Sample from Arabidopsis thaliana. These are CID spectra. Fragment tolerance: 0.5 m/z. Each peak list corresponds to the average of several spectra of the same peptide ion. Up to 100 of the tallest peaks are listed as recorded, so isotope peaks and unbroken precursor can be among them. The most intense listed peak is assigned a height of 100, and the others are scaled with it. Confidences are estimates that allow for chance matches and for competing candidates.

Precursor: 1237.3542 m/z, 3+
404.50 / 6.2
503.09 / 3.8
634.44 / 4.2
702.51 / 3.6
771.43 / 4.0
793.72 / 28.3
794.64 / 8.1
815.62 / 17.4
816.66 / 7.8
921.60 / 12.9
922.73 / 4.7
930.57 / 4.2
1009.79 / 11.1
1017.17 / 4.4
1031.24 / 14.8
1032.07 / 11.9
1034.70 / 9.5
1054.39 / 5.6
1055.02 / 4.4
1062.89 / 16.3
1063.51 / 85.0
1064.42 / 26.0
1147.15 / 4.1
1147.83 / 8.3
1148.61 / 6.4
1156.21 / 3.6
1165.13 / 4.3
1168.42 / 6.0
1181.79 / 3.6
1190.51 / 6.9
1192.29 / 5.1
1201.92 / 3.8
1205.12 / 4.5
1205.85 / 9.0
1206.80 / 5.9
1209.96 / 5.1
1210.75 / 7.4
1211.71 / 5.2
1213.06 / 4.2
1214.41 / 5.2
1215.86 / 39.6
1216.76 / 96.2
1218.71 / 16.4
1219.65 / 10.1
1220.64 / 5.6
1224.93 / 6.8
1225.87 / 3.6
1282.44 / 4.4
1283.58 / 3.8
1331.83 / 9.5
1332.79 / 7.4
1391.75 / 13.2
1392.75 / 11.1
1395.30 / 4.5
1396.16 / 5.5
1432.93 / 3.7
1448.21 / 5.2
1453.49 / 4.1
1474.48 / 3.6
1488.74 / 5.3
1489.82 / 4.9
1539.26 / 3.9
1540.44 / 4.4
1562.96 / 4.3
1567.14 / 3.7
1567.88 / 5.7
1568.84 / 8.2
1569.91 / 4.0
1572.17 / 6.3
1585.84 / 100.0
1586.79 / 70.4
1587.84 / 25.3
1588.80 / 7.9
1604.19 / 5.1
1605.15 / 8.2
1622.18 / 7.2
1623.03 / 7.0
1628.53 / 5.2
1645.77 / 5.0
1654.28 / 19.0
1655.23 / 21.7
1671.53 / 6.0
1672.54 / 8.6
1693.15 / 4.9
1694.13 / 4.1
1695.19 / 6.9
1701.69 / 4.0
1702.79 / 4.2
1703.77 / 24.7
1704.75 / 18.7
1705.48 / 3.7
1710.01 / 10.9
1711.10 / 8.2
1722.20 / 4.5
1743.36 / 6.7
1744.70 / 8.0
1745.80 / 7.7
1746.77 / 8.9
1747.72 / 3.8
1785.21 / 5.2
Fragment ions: 702.51 y7, 815.62 y8, 930.57 y9, 1205.85 y12, 1391.75 y14, 1488.74 y15, 1585.84 y16, 793.72 y16 2+, 1009.79 y17 2+, 1282.44 y22 2+, 1395.30 y24 2+, 1654.28 y29 2+, 634.44 b3, 921.60 b6, 1034.70 b7, 1147.83 b8, 1218.71 b9, 1331.83 b10, 1432.93 b11, 1693.15 b13, 1063.51 b14 2+, 1567.88 y16-H2O, 1568.84 y16-NH3, 816.66 y8 isotope, 922.73 b6 isotope, 1206.80 y12 isotope, 1219.65 b9 isotope, 1332.79 b10 isotope, 1392.75 y14 isotope, 1489.82 y15 isotope, 1569.91 y16-NH3 isotope, 1586.79 y16 isotope, 1694.13 b13 isotope
Proposed peptide: [iTRAQ8plex]-VVMATDLLALTM[Oxidation]LK[iTRAQ8plex]PPGEFGADIVVGSGQR, secure, 99%
Mods: an iTRAQ 8-plex tag on the N-terminus, oxidation on M12 and an iTRAQ 8-plex tag on K14
Calculated mass: 3709.0408 Da
Intensity explained: 46%
Cleavages seen: 16 of 29
Protein: Glycine dehydrogenase (decarboxylating) 2, mitochondrial (GLDP2, O80988)
Location: 316-345
Order taken from the database: V2-M3, A4-D6, M12-L13, G17-E18, F19-A21, V24-R30